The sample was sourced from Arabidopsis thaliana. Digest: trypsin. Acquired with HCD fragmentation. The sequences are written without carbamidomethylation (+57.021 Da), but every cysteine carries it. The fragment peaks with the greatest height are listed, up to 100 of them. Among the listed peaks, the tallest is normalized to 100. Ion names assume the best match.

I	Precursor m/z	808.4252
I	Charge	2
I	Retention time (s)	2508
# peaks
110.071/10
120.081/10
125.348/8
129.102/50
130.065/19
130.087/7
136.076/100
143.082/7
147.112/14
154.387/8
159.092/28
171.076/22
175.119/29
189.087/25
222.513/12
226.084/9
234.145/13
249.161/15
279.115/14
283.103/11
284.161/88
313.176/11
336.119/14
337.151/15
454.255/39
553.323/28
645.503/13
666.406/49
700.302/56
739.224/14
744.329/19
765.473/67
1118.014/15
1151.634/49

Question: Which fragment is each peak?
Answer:
110.071  Imm-H
136.076  Imm-Y
143.082  internal AA
171.076  b2-18
175.119  y1
189.087  b2
284.161  b3-18
336.119  internal YGD
454.255  y4
553.323  y5
666.406  y6
765.473  y7
1151.634  y11

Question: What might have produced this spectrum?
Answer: TSLYGDDVVIVAAHR (prob. 99%)

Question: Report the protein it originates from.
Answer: 3-ketoacyl-CoA thiolase 2, peroxisomal (PED1, Q56WD9), residues 45 to 59.

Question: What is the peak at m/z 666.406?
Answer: The annotation at m/z 666.406 is y6, which stands for the last 6 residues (IVAAHR), charge 1+.

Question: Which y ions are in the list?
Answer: y1, y4, y5, y6, y7 and y11.

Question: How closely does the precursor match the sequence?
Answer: We calculate m/z 808.4256, so the error is -0.4 ppm.